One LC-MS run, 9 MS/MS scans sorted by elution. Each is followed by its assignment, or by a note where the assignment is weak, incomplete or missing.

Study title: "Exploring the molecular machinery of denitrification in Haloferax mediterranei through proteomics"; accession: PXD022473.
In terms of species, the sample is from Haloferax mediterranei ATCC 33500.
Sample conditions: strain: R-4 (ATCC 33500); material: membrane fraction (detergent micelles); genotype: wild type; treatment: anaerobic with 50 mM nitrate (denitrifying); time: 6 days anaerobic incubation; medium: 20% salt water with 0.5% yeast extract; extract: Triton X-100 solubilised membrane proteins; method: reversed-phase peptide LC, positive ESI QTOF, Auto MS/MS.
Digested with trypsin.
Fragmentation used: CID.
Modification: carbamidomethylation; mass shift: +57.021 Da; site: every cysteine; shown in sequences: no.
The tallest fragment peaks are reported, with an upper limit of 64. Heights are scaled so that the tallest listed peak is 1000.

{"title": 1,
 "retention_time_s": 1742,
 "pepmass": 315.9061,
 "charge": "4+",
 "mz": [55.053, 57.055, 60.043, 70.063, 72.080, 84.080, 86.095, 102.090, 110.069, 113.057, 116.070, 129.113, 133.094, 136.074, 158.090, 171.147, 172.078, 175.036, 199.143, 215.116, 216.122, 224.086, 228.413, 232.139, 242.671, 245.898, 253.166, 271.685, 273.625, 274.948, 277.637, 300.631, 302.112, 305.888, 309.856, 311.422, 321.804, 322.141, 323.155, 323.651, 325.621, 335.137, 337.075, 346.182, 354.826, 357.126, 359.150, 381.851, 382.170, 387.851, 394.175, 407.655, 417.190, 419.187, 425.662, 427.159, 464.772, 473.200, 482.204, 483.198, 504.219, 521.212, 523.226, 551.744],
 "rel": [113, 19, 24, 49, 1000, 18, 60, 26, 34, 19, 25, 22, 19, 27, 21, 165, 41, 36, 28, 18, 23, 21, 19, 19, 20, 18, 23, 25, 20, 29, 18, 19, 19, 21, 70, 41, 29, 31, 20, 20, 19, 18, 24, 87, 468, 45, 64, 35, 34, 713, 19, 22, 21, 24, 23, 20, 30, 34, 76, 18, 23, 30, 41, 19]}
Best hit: VVVIHDDVNGR plus a calcium ion in place of two protons (+37.947 Da), site not determined, probability 90%
Annotated peaks:
- 72.080: immonium V
- 387.851: y10^3+
- 354.826: y9^3+
- 171.147: a2
- 346.182: y3
- 482.204: y8^2+
- 86.095: immonium L/I
- 357.126: y6^2+
- 523.226: y9-NH3^2+
- 110.069: immonium H
- 473.200: y8-H2O^2+
- 322.141: y8^3+ isotope
- 321.804: y8^3+
- 199.143: b2
- 425.662: y7^2+
- 129.113: immonium R
- 158.090: y1-NH3
- 232.139: y2
- 215.116: y2-NH3

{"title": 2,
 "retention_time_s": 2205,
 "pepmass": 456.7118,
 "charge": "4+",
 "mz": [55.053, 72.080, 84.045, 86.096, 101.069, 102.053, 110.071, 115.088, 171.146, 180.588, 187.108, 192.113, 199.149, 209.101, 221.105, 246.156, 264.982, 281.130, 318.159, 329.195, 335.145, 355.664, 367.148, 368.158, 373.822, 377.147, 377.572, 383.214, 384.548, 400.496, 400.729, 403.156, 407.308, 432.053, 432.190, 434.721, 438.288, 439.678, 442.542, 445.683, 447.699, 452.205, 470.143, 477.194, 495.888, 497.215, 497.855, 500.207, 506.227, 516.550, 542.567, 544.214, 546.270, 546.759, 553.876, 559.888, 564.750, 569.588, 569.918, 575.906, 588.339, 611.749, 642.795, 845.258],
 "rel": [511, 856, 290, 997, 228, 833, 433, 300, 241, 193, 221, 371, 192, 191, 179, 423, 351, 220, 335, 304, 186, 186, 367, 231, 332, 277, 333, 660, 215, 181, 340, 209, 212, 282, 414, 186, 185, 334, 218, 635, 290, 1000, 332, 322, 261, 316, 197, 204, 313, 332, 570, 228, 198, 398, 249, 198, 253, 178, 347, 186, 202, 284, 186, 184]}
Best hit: no confident match

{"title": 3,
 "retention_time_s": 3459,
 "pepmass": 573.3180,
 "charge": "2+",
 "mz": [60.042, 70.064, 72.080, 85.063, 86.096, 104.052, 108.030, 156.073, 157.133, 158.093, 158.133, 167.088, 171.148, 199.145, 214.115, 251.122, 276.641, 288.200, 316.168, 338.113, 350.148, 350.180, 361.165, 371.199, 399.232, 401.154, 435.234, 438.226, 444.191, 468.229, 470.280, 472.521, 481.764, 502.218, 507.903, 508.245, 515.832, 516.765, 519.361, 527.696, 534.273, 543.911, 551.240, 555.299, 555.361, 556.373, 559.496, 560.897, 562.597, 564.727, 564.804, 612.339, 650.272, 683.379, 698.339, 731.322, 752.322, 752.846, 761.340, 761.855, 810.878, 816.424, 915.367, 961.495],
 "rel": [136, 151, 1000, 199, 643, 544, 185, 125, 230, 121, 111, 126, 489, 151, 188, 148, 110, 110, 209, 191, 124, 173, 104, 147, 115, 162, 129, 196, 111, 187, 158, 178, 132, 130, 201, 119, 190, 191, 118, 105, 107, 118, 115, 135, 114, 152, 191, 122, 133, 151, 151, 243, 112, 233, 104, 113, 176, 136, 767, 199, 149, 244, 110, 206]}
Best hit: LAMFAAAVHSK, probability 90%
Annotated peaks:
- 72.080: immonium V
- 86.096: immonium L/I
- 104.052: immonium M
- 612.339: y6
- 683.379: y7
- 157.133: a2
- 316.168: b3
- 961.495: y9
- 516.765: y10^2+
- 214.115: int AAA
- 470.280: y4
- 564.804: precursor-NH3^2+
- 371.199: y3
- 508.245: y10-NH3^2+
- 534.273: b5

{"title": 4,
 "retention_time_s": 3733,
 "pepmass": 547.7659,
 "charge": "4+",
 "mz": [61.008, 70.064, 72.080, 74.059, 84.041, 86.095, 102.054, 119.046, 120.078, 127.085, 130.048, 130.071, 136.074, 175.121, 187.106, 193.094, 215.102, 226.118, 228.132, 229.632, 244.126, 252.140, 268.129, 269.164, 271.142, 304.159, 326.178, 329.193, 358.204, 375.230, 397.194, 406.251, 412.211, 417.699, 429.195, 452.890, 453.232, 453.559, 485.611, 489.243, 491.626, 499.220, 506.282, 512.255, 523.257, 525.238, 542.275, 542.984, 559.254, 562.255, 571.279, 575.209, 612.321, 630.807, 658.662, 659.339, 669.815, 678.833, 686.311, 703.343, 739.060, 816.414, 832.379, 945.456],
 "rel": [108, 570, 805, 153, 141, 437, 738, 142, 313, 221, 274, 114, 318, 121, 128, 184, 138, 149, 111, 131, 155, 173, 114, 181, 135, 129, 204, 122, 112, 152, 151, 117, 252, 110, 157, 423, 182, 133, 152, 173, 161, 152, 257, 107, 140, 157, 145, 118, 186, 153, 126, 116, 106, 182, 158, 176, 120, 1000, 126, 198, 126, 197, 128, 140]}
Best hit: [+43.0058]-VDPKGYEPADKEYFMTVR, probability 15%; alternatively VDPK[+43.0058]GYEPADKEYFMTVR, probability 15%
The site of the modification is ambiguous.
Annotated peaks for the leading candidate:
- 678.833: y11^2+
- 72.080: immonium V
- 102.054: immonium E
- 70.064: immonium P
- 452.890: y11^3+
- 136.074: immonium Y
- 506.282: y4
- 703.343: b6
- 816.414: y6
- 489.243: y4-NH3
- 74.059: immonium T
- 375.230: y3
- 945.456: y7
- 523.257: b5-NH3
- 832.379: b7
- 686.311: b6-NH3
- 175.121: y1
- 358.204: y3-NH3

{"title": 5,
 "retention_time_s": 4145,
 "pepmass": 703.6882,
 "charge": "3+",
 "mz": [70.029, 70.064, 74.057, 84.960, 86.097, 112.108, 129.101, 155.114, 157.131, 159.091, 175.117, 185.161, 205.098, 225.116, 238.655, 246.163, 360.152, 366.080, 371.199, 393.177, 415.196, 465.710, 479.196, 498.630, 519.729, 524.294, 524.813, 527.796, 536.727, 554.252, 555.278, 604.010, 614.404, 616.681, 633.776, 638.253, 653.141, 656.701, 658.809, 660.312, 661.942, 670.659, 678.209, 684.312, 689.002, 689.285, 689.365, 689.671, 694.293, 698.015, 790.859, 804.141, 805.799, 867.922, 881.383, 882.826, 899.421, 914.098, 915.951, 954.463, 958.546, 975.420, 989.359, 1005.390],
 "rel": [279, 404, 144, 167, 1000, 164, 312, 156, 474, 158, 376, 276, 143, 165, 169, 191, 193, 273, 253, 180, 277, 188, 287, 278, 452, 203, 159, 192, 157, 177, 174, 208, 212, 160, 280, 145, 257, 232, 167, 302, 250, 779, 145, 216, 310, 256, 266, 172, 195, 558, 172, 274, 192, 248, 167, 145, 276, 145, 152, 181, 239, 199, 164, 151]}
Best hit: unidentified

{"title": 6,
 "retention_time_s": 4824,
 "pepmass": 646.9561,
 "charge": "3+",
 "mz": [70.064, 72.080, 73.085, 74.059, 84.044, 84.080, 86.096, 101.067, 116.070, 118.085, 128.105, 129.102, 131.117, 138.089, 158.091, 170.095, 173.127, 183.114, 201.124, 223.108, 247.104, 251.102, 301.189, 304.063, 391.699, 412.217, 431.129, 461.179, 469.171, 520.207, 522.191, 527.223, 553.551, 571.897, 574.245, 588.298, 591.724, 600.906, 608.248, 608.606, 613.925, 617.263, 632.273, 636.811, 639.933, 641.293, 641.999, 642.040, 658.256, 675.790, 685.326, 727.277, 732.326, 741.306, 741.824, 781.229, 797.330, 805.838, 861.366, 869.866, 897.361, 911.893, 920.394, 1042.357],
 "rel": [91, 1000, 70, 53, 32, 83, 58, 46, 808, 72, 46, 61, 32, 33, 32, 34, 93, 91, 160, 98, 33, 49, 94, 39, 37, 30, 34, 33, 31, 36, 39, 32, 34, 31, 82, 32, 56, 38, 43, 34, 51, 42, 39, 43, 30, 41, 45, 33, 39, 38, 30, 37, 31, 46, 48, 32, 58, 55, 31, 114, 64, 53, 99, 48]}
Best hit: unknown

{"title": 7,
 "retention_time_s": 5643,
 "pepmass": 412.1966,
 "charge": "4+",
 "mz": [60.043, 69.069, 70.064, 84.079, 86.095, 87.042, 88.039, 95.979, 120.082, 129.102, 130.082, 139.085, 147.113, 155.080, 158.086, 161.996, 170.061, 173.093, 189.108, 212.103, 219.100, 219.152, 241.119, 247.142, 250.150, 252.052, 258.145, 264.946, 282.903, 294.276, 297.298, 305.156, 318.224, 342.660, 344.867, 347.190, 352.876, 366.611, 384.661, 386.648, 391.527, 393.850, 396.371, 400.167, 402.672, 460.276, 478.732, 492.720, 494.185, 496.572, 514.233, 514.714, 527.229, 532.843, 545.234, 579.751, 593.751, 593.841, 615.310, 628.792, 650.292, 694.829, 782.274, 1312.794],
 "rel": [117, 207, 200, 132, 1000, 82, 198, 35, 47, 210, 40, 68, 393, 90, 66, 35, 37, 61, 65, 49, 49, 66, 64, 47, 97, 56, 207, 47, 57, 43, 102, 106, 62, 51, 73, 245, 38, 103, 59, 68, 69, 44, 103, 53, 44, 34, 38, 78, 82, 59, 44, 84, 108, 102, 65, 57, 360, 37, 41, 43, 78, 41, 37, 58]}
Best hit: GTVFDVDVLSDIAEK + a calcium ion in place of two protons (+37.947 Da) (site open), probability 40%
Annotated peaks:
- 86.095: immonium L/I
- 147.113: y1
- 347.190: y3
- 129.102: y1-H2O
- 258.145: b3
- 88.039: immonium D
- 60.043: immonium S
- 120.082: immonium F
- 514.233: y9^2+
- 460.276: y4

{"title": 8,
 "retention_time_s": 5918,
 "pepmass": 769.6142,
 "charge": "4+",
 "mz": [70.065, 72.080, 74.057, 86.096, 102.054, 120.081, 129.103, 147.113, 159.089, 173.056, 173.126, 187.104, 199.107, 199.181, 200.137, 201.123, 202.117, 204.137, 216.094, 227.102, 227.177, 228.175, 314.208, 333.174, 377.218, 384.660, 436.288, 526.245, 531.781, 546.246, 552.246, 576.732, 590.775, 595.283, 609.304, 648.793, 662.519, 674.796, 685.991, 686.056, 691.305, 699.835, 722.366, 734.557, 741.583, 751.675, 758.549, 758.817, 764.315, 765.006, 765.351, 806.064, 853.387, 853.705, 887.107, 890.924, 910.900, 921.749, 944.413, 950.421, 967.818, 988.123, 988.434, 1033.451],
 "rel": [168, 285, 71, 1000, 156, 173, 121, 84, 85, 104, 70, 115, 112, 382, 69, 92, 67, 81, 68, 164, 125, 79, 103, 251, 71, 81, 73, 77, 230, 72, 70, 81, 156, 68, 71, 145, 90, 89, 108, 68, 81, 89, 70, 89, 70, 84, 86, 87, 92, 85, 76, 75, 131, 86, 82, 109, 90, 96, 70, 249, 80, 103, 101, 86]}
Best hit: IISGFPDAVIEDPEFTDETRPLFDGEK and a potassium ion in place of a proton (+37.956 Da), position not fixed by the fragments, probability 40%
Annotated peaks:
- 86.096: immonium L/I
- 199.181: a2
- 72.080: immonium V
- 333.174: y3
- 950.421: y25^3+
- 531.781: y9^2+
- 120.081: immonium F
- 70.065: immonium P
- 227.102: int PE
- 102.054: immonium E
- 853.387: y22^3+
- 227.177: b2
- 129.103: y1-H2O
- 199.107: int PE-CO
- 890.924: y15^2+
- 173.056: int DG
- 314.208: b3
- 988.123: y26^3+
- 201.123: int IS
- 147.113: y1
- 765.351: precursor-NH3^4+
- 216.094: y4-NH3^2+
- 595.283: y5

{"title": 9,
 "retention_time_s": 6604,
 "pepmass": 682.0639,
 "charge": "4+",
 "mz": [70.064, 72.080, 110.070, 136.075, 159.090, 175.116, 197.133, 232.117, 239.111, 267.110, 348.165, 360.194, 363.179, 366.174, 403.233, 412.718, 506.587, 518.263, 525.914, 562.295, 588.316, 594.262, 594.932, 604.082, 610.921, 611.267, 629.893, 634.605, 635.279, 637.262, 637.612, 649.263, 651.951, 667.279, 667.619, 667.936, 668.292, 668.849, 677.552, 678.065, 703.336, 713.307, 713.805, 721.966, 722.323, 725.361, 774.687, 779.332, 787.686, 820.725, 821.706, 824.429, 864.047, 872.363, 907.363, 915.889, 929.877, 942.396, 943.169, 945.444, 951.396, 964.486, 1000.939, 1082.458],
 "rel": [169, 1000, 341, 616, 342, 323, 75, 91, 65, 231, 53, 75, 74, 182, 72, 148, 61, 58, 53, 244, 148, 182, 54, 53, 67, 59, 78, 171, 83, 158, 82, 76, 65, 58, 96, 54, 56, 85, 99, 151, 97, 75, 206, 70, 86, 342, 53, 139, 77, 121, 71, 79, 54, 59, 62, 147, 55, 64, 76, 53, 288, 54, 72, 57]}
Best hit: HEVPVYVASWMTGVADELDANVER plus a calcium ion in place of two protons (+37.947 Da), site not determined, probability 90%
Annotated peaks:
- 72.080: immonium V
- 136.075: immonium Y
- 159.090: immonium W
- 725.361: b6
- 110.070: immonium H
- 175.116: y1
- 951.396: y17^2+
- 562.295: b5
- 267.110: b2
- 713.805: y13^2+
- 366.174: b3
- 70.064: immonium P
- 412.718: b7^2+
- 588.316: y5
- 915.889: y16^2+
- 779.332: y14^2+
- 677.552: precursor-H2O^4+
- 703.336: y6
- 232.117: b4^2+
- 824.429: b7
- 363.179: b6^2+
- 1000.939: y18^2+
- 403.233: y3
- 239.111: a2
- 942.396: y17-H2O^2+
- 907.363: y16-NH3^2+
- 872.363: y15^2+
- 1082.458: y19^2+
- 964.486: b9-H2O
- 348.165: b3-H2O